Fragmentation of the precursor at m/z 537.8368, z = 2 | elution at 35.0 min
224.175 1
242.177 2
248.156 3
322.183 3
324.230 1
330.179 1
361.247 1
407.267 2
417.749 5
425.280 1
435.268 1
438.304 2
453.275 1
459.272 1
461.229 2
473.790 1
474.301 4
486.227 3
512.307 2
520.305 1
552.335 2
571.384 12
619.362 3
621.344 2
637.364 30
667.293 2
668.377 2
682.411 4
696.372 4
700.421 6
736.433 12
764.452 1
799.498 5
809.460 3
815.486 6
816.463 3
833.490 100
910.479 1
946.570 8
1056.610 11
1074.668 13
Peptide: KLPVTTLFR
Assignment confidence: very high
Next best: nothing close
Modifications: none
Elemental formula: C51H87N13O12
Matched intensity: 69%
Cleavages seen: 6 of 8
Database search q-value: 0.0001
Protein: DNA-directed RNA polymerase subunit beta (rpoB, A5FIJ3)
Protein positions: 197-205
Protein's organism: Flavobacterium johnsoniae
Neutral mass: 1073.659 Da
Residues the ladder does not order: F8-R9
Ion assignments: 322.183: y_2 | 435.268: y_3 | 637.364: y_5 | 736.433: y_6 | 833.490: y_7 | 946.570: y_8 | 473.790: y_8 2+ | 438.304: b_4 | 619.362: y_5-H2O | 815.486: y_7-H2O | 816.463: y_7-NH3 | 224.175: b_2-H2O | 1074.668: precursor | 512.307: int PVTTL

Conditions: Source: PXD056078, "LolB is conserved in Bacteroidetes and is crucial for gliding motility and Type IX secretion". Sample source (organism): Flavobacterium johnsoniae. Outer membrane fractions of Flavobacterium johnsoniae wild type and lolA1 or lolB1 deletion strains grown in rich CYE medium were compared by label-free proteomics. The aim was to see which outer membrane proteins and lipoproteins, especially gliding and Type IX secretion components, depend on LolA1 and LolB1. The sample was digested using trypsin. Which instrument? timsTOF Pro.